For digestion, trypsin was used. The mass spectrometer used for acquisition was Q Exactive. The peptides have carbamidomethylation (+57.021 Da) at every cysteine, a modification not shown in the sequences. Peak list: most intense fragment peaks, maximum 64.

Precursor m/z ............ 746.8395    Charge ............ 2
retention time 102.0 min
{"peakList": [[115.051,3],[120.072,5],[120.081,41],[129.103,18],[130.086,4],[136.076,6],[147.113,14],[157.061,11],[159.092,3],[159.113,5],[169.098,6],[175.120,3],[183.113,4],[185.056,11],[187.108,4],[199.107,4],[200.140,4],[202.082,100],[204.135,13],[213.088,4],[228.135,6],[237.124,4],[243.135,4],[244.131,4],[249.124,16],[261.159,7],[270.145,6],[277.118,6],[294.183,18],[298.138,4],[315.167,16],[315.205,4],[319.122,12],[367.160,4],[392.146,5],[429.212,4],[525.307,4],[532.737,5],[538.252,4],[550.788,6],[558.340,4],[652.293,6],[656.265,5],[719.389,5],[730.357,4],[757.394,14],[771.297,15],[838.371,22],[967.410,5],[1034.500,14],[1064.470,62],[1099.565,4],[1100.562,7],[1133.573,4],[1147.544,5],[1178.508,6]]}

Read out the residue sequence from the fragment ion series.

The precursor m/z of 746.8395 at charge 2+ translates to a neutral mass of 1491.664 Da.

y series, read from the C-terminus, starting from water plus a proton (19.018):
y1 147.113: +128.095 = K
y2 294.183: +147.070 = F
y4 538.252: +244.069 = a gap that could be D + E, or M(+15.99) + P
y5 652.293: +114.041 = N
y6 838.371: +186.078 = W
y7 967.410: +129.039 = E
y8 1064.470: +97.060 = P
y9 1178.508: +114.038 = N
Gap from the last y ion to MH+: 314.16 = a gap that could be K + W

b series, read from the N-terminus, starting from a proton (1.007):
b2 202.082: +201.075 = a gap that could be N + S
b3 315.167: +113.085 = L/I
b4 429.212: +114.045 = N

Reading, N- to C-terminus: (201.075 Da)LNPEWN(244.069 Da)FK (unresolved stretches are given as masses). Mass does not tell L from I, so L stands for either.

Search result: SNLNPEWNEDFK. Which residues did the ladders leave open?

SN weighs 201.075, for the gap of 201.075.
ED weighs 244.070, for the gap of 244.069.
Whole peptide: calculated 1491.663 Da, measured 1491.664.

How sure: very strong
Matched peaks: 120.081: immonium F, 129.103: y1-H2O+, 130.086: y1-NH3+, 147.113: y1+, 159.092: immonium W, 185.056: b2-NH3+, 200.140: internal NL-CO, 202.082: b2+, 228.135: internal NL, 294.183: y2+, 298.138: b3-NH3+, 315.167: b3+, 392.146: internal EDF, 429.212: b4+, 532.737: y8++, 538.252: y4+, 652.293: y5+, 656.265: internal PEWNE, 771.297: internal PEWNED, 838.371: y6+, 967.410: y7+, 1064.470: y8+, 1178.508: y9+